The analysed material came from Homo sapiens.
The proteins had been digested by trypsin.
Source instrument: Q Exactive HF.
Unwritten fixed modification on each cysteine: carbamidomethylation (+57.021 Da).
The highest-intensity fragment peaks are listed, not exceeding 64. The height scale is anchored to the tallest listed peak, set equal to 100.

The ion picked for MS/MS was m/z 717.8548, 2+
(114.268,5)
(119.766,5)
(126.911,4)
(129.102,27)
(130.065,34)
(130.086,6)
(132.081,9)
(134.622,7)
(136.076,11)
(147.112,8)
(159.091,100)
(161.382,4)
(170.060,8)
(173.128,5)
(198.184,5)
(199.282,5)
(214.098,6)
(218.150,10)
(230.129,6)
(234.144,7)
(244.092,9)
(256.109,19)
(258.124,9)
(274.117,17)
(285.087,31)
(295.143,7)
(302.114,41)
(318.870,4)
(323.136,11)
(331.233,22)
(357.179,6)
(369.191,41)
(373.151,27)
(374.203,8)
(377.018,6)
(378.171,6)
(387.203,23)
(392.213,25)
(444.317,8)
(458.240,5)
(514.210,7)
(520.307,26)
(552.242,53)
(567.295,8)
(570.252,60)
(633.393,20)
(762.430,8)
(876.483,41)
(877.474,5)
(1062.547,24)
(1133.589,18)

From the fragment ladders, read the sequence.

Precursor m/z 717.8548, charge 2+, neutral mass 1433.695 Da.

From the C-terminus, the y series, with water plus one proton (19.018) as its origin:
y1 147.112: +128.094 = K
y2 234.144: +87.032 = S
y4 392.213: +158.069 = tentatively A + S, or G + T, order unknown
y5 520.307: +128.094 = K
y6 633.393: +113.086 = L/I
y7 762.430: +129.037 = E
y8 876.483: +114.053 = N
y9 1062.547: +186.064 = W
y10 1133.589: +71.042 = A
Delta mass, final y ion to intact peptide (MH+): 301.11 = tentatively D + W, order unknown

b fragments, read from the N-terminus, starting with one proton (1.007):
b2 302.114: +301.107 = tentatively D + W, order unknown
b3 373.151: +71.037 = A

These steps get as far as [gap 301.107]AWNELK[gap 158.069]SK, leaving the gaps open. Mass does not tell L from I, so L stands for either.

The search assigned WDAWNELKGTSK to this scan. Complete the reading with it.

WD accounts for the 301.107 gap (calc. 301.106).
GT accounts for the 158.069 gap (calc. 158.069).
Total: 1433.694 Da calculated, 1433.695 Da from the precursor.

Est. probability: 99%
Peaks accounted for: 129.102 = y1-H2O, 130.086 = y1-NH3, 147.112 = y1, 159.091 = Imm-W, 230.129 = int(AW-CO), 234.144 = y2, 244.092 = int(NE), 258.124 = int(AW), 274.117 = a2, 302.114 = b2, 373.151 = b3, 374.203 = y4-H2O, 392.213 = y4, 520.307 = y5, 567.295 = y10^2+, 633.393 = y6, 762.430 = y7, 876.483 = y8, 1062.547 = y9, 1133.589 = y10